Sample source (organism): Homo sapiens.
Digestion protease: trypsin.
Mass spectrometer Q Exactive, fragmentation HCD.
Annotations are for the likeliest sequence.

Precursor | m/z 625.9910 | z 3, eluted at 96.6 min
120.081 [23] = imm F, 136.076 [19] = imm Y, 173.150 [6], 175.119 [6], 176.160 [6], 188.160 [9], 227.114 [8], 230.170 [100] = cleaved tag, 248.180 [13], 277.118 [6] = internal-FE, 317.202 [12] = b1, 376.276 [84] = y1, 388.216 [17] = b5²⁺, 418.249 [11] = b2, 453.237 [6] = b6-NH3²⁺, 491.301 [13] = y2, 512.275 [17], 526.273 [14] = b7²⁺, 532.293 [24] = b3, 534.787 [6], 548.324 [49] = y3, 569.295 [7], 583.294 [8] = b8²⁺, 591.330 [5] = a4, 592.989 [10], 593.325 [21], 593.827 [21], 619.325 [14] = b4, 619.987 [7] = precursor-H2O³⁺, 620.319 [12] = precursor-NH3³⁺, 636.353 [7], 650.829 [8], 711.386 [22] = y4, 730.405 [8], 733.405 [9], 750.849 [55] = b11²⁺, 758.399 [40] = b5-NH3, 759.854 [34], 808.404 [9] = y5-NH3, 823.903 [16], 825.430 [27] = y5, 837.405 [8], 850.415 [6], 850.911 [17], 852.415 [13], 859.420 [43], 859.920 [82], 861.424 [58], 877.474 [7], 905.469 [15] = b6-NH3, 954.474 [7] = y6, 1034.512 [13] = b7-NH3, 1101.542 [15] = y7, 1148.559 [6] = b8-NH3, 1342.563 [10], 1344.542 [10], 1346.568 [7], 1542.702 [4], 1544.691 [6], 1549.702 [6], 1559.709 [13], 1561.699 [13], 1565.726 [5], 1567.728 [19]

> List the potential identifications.
[+229.1629]-STNSRFENYGDK[+229.1629]
Certainty: 99%

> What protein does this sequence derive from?
Heterogeneous nuclear ribonucleoprotein U-like protein 1 (HNRNPUL1, Q9BUJ2), residues 311 to 322.